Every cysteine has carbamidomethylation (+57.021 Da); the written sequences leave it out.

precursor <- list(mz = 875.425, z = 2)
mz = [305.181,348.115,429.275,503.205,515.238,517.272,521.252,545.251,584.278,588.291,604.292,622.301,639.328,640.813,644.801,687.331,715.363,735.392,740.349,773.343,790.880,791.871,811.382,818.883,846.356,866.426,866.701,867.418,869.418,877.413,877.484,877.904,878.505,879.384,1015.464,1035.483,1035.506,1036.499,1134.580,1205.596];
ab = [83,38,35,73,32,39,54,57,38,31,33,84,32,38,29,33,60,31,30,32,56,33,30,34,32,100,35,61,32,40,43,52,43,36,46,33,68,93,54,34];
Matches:
- IGTSDAAVYHLTTDGTK, probability 99%
Modified residues: none; Formula: C75H120N20O28; Matched intensity: 42%; Order not fixed by the main ion series: G2-A6, Y9-H10, T13-D14, G15-K17
Fragment ions: y3 = 305.181; y5 = 521.252; b6 = 545.251; y6-H2O = 604.292; y6 = 622.301; y13-H2O²⁺ = 687.331; b8 = 715.363; y7 = 735.392; y16²⁺ = 818.883; p-H2O²⁺ = 866.426; b10 = 1015.464; y9 = 1035.506; y10 = 1134.580; y11 = 1205.596

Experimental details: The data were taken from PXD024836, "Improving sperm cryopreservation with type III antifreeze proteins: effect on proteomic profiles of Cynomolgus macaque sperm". Experimental condition: organism: Macaca fascicularis; material: sperm. Proteins were subjected to digestion with trypsin. MS/MS acquired on timsTOF Pro.